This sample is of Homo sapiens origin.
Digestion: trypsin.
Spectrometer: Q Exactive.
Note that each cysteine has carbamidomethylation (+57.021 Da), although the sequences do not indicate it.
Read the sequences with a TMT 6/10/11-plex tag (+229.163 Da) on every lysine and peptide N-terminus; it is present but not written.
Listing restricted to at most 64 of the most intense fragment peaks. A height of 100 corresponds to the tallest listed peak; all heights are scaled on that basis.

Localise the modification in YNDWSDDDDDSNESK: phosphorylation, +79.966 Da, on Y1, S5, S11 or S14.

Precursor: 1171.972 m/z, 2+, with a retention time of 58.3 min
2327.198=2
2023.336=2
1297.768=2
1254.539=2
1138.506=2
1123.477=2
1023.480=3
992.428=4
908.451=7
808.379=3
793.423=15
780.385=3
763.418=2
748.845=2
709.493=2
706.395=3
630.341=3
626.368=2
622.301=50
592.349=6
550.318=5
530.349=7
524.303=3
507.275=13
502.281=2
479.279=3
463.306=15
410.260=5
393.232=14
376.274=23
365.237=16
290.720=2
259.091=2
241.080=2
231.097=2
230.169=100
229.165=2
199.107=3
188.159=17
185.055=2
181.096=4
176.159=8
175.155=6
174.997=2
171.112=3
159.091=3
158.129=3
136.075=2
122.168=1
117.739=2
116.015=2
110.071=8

b1 at 393.232, b2 at 507.275 and b3 at 622.301: consistent with S5, not with Y1. When tested against y5 at 793.423, y6 at 908.451 and y7 at 1023.480, the placement at S5 holds and the placement at S11 does not. y2 at 463.306, y5 at 793.423 and y6 at 908.451 can be explained by S5 but not by S14. The answer is S5, corresponding to YNDWS[Phospho]DDDDDSNESK.

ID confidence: 99%
Assignments: 376.274 = y1, 463.306 = y2, 592.349 = y3, 706.395 = y4, 793.423 = y5, 908.451 = y6, 1023.480 = y7, 1138.506 = y8, 393.232 = b1, 507.275 = b2, 622.301 = b3, 808.379 = b4, 992.428 = b6-H3PO4, 365.237 = a1, 479.279 = a2, 780.385 = a4, 136.075 = immonium Y, 159.091 = immonium W, 230.169 = whole tag